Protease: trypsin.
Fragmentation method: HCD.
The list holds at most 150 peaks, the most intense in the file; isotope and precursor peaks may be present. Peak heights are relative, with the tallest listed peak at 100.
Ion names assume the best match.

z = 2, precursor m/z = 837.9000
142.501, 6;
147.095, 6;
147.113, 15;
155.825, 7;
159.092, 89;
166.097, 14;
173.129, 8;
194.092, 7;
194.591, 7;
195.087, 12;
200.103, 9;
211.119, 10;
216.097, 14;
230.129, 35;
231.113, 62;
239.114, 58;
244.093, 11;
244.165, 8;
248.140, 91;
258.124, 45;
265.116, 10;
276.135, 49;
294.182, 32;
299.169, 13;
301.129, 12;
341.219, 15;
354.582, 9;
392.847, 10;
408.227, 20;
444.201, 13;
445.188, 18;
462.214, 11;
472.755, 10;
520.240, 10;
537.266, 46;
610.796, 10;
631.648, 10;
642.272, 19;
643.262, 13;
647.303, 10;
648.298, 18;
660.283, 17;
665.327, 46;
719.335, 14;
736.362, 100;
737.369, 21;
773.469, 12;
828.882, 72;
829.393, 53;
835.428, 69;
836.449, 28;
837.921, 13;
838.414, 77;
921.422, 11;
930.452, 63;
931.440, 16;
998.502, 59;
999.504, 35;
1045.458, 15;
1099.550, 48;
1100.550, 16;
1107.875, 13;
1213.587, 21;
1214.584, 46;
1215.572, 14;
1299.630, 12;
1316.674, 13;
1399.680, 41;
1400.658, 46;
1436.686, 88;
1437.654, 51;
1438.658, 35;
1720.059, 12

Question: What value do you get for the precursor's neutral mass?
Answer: Result 1673.785 Da; calc: (m/z − 1.00728) × 2.

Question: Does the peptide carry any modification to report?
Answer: Nope.

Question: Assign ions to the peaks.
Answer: y(1) at 147.113, y(2) at 294.182, y(3) at 408.227, y(4) at 537.266, y(5) at 665.327, y(6) at 736.362, y(7) at 835.428, y(8) at 998.502, y(9) at 1099.550, y(10) at 1213.587, y(11) at 1399.680, b(2) at 276.135, b(3) at 462.214, y(4)-NH3 at 520.240, y(5)-NH3 at 648.298, y(6)-NH3 at 719.335, b(2)-H2O at 258.124, b(3)-H2O at 444.201, b(3)-NH3 at 445.188, b(5)-NH3 at 660.283, b(7)-H2O at 921.422, a(2) at 248.140, p-H2O^2+ at 828.882, int AQ at 200.103, int NT at 216.097, int EN at 244.093, int WN at 301.129, imm W at 159.092, y(6) iso1 at 737.369, y(8) iso1 at 999.504, y(9) iso1 at 1100.550

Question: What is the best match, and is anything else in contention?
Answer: QFWNTYVAQENFK [99%]

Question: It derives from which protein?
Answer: Transporter (B9G79_13605, A0A1Z3NAS7, Bdellovibrio bacteriovorus), residues 194 to 206.